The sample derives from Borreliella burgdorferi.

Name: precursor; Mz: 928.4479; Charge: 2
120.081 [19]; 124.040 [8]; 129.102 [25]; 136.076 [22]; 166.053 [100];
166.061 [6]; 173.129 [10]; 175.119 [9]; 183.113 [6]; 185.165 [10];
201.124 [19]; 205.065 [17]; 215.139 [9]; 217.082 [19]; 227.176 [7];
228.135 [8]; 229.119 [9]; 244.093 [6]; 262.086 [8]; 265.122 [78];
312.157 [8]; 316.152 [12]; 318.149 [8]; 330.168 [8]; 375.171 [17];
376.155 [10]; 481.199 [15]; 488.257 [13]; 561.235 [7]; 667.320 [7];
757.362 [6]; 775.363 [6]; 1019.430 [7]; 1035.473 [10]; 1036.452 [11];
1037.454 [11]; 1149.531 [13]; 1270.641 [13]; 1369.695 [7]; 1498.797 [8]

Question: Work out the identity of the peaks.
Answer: 166.053 y1 +M[+15.9949] | 265.122 y2 +V | 481.199 y4 +SE | 205.065 b2 +GM[+15.9949] | 318.149 b3 +L | 561.235 b5 +NE | 775.363 b7 +TI | 1036.452 b9 +NM[+15.9949] | 1149.531 b10 +I | 201.124 y2-CH4SO | 330.168 y3-CH4SO | 376.155 y3-H2O | 757.362 b7-H2O | 215.139 internal TI | 217.082 internal SE | 227.176 internal IL | 228.135 internal LN | 229.119 internal EV | 244.093 internal NE | 262.086 internal NM[+15.9949] | 316.152 internal SEV | 375.171 internal M[+15.9949]LN | 488.257 internal INM[+15.9949]I | 1037.454 b9 M+1

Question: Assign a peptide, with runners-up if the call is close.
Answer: GM[+15.9949]LNETINM[+15.9949]ILLSEVM[+15.9949] - 99%

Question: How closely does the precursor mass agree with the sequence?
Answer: By calculation the m/z is 928.4461, which means an error of +1.9 ppm.

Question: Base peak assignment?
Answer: m/z 166.053 is labelled y1, which refers to the last residue (M), charge 1+.

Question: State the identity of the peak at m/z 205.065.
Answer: Peak m/z 205.065 -> b2: the first 2 residues (GM), charge 1+.

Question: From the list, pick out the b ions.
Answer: b2, b3, b5, b7, b9 and b10.